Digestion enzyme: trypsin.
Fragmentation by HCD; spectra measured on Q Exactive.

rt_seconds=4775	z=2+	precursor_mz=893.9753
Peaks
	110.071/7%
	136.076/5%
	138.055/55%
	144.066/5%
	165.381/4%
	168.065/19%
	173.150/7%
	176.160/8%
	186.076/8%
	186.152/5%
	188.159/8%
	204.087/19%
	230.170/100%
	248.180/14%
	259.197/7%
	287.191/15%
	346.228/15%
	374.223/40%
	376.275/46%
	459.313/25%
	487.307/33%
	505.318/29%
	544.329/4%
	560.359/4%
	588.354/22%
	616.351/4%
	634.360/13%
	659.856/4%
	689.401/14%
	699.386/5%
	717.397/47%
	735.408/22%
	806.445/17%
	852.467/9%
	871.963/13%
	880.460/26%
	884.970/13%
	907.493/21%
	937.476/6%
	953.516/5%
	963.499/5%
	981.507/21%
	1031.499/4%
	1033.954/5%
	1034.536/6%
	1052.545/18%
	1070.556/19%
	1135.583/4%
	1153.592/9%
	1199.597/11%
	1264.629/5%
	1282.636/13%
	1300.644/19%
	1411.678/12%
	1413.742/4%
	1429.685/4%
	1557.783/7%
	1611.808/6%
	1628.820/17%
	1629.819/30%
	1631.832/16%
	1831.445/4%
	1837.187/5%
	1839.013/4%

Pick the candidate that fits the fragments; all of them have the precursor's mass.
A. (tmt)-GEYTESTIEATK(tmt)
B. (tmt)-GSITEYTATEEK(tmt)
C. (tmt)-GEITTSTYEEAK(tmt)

Answer B: (tmt)-GSITEYTATEEK(tmt). Series b and y, matched ions: 3 for A, 21 for B and 3 for C.

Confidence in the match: near certain
Labelled peaks:
  136.08 immonium Y
  230.17 whole tag
  259.20 a1
  287.19 b1
  346.23 a2
  374.22 b2
  376.28 y1
  459.31 a3
  487.31 b3
  505.32 y2
  560.36 a4
  588.35 b4
  616.35 y3-H2O
  634.36 y3
  689.40 a5
  699.39 b5-H2O
  717.40 b5
  735.41 y4
  806.45 y5
  852.47 a6
  880.46 b6
  884.97 parent-H2O 2+
  907.49 y6
  953.52 a7
  963.50 b7-H2O
  981.51 b7
  1034.54 b8-H2O
  1052.55 b8
  1070.56 y7
  1135.58 b9-H2O
  1153.59 b9
  1199.60 y8
  1264.63 b10-H2O
  1282.64 b10
  1300.64 y9
  1411.68 b11
  1413.74 y10